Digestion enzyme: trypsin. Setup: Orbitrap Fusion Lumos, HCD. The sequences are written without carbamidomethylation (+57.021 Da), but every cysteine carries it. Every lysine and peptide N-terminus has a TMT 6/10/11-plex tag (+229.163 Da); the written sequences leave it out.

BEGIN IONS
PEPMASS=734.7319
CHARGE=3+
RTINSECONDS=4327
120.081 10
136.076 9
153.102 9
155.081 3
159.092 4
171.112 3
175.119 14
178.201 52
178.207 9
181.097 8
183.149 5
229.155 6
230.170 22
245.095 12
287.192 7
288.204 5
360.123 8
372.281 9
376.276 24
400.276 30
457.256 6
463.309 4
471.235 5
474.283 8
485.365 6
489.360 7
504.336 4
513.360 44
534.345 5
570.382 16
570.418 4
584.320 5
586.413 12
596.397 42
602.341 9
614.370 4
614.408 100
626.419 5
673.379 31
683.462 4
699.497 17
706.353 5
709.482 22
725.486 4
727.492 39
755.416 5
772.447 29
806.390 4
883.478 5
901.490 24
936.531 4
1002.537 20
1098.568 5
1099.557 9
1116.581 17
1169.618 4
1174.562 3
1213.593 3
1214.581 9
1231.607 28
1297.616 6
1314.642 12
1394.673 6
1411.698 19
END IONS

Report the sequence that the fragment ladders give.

Neutral precursor mass: 2201.174 Da, from m/z 734.7319 at charge 3+.

y series, C-terminal residue first, counted from water plus a proton (19.018):
y1 175.119: +156.101 = R
y2 288.204: +113.085 = L/I
y3 474.283: +186.079 = W
y4 602.341: +128.058 = Q
y5 673.379: +71.038 = A
y6 772.447: +99.068 = V
y7 901.490: +129.043 = E
y8 1002.537: +101.047 = T
y9 1116.581: +114.044 = N
y10 1231.607: +115.026 = D
From the last y ion to the intact peptide (MH+): 970.57 = a gap, not read here

b series, reading in from the N-terminus, initial value a proton (1.007):
b1 287.192: +286.185 = G with the terminal +229.16
b2 400.276: +113.084 = L/I
b3 513.360: +113.084 = L/I
b4 614.408: +101.048 = T
b5 727.492: +113.084 = L/I

The complement of y 1231.607 lies 244.09 from b 727.492: possibly D + E, or M(+15.99) + P (order not shown)

Together the steps give GLLTL[gap 244.09]DNTEVAQWLR, with each open stretch written as its mass. Read L as L or I.

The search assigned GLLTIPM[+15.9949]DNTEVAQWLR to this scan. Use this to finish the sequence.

244.09 Da is PM[+15.9949], whose residues add up to 244.088.
Peptide mass: 2201.172 Da (calculated).

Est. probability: 0.99
Fragment matches: 175.119 (y1 +R) | 288.204 (y2 +L) | 474.283 (y3 +W) | 602.341 (y4 +Q) | 673.379 (y5 +A) | 772.447 (y6 +V) | 901.490 (y7 +E) | 1002.537 (y8 +T) | 1116.581 (y9 +N) | 1231.607 (y10 +D) | 287.192 (b1 +G) | 400.276 (b2 +L) | 513.360 (b3 +L) | 614.408 (b4 +T) | 727.492 (b5 +I) | 457.256 (y3-NH3) | 755.416 (y6-NH3) | 883.478 (y7-H2O) | 1098.568 (y9-H2O) | 1099.557 (y9-NH3) | 1213.593 (y10-H2O) | 1214.581 (y10-NH3) | 1314.642 (y11-CH4SO) | 1411.698 (y12-CH4SO) | 596.397 (b4-H2O) | 709.482 (b5-H2O) | 372.281 (a2) | 485.365 (a3) | 586.413 (a4) | 699.497 (a5) | 171.112 (int. VA) | 245.095 (int. PM[+15.9949]) | 360.123 (int. PM[+15.9949]D) | 159.092 (Imm-W) | 230.170 (cleaved tag)